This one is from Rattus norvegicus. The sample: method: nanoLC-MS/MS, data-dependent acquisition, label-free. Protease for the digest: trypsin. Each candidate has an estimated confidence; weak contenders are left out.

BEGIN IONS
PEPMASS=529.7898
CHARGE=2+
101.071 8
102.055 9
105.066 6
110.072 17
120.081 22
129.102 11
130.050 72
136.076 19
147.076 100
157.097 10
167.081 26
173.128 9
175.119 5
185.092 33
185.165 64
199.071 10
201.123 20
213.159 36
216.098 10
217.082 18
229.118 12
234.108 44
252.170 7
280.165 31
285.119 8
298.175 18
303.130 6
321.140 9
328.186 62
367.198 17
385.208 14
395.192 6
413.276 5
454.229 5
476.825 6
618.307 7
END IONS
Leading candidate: VLDLPSLSSQ
Match probability: 99%
PTMs: none
Elemental formula: C46H79N11O17
Calculated mass: 1057.5655 Da
Explained intensity: 80%
Bonds covered: 6 of 9
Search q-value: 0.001
Protein: Inter alpha-trypsin inhibitor, heavy chain 4 (Itih4, F7EYF5)
Residues: 700-709
Assignments: imm(Q) = 101.071; y_1-NH3 = 130.050; y_1 = 147.076; int. PS-CO = 157.097; int. PS-H2O = 167.081; int. SL-CO = 173.128; int. PS = 185.092; a_2 = 185.165; int. SL = 201.123; b_2 = 213.159; y_2-H2O = 216.098; y_2-NH3 = 217.082; int. LD = 229.118; y_2 = 234.108; int. LPS-H2O = 280.165; int. LPS = 298.175; y_3-H2O = 303.130; y_3 = 321.140; b_3 = 328.186; int. PSLS = 385.208; y_6 = 618.307